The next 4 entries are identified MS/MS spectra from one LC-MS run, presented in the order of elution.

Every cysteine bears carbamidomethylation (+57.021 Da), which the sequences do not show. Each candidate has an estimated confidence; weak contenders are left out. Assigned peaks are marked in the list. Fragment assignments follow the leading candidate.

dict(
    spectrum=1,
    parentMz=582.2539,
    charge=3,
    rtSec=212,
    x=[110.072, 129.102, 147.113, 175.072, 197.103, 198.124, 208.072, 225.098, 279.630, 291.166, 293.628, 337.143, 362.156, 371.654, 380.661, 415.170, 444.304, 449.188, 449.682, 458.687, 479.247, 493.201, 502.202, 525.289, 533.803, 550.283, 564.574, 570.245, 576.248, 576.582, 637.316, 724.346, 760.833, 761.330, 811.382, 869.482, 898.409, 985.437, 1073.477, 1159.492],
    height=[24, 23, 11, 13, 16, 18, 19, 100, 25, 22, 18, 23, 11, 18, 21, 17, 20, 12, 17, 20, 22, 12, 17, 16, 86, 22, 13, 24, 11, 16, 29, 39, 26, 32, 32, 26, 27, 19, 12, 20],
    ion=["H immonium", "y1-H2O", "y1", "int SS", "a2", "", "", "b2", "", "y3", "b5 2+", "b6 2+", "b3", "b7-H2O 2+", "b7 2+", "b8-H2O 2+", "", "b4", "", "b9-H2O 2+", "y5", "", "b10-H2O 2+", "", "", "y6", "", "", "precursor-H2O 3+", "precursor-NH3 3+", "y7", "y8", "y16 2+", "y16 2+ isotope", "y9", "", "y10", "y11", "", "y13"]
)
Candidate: SHHSHSSSSSSSASTSGK (99%)
Matched intensity: 70%; Species: Homo sapiens

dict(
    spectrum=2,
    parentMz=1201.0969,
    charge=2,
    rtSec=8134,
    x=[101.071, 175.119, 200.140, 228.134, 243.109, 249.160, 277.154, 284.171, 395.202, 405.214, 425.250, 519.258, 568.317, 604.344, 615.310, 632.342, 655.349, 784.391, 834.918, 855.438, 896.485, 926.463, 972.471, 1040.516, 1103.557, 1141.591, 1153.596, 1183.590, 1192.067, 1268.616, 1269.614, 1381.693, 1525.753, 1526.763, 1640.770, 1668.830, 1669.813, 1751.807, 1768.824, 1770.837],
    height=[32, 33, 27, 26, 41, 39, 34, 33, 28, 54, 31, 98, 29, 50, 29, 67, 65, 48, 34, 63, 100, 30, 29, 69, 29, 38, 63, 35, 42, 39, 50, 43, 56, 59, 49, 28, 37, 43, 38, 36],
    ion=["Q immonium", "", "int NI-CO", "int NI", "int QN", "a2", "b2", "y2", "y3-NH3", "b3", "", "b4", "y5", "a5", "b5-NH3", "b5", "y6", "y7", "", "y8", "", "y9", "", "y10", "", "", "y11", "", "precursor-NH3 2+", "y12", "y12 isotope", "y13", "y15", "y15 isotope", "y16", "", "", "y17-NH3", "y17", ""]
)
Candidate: IYQNIQDGSLDLNAAESGVQHK at M+1 (90%)
Matched intensity: 76%; Species: Homo sapiens

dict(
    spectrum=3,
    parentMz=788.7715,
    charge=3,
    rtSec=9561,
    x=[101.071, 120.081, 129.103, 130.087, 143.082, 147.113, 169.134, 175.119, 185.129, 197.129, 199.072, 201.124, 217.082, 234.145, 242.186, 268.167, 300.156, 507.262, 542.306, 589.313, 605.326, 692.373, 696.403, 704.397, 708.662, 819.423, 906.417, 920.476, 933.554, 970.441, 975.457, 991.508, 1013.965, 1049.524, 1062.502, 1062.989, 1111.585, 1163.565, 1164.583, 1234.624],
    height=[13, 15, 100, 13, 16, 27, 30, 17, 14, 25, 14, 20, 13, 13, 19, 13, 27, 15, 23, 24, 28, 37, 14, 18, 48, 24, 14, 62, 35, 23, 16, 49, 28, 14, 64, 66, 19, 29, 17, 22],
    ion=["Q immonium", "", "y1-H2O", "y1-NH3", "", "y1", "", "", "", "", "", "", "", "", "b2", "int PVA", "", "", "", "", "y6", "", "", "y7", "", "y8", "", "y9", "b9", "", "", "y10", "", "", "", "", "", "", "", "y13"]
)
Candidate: LKPPANIAQPVATAATDVSNGTVK at M+1 (90%)
Matched intensity: 39%; Species: Homo sapiens

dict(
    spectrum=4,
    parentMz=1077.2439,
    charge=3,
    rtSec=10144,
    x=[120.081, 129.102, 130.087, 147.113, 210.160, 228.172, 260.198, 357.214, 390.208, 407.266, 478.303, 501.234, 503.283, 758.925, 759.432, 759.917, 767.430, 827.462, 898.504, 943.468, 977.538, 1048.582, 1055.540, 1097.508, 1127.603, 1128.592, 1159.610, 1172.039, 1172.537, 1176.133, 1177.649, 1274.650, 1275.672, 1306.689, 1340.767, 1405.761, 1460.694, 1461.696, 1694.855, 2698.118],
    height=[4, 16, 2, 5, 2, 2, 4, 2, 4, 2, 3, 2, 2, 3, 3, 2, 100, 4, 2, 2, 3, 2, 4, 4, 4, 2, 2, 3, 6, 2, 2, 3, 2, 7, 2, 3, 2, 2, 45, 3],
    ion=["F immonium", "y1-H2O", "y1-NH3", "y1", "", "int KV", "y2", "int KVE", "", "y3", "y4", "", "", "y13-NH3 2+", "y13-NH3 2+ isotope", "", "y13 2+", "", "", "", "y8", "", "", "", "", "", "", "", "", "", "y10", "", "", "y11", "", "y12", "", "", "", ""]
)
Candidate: QDVDNASLARLDLERKVESLQEEIAFLK (90%)
Matched intensity: 60%; Species: Homo sapiens

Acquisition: Sample origin: Homo sapiens. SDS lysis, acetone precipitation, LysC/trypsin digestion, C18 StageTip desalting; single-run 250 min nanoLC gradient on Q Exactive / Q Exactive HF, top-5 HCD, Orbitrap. Experimental condition: material: cell line; strain: A2780. Digestion protease: trypsin. How were the ions fragmented? By HCD.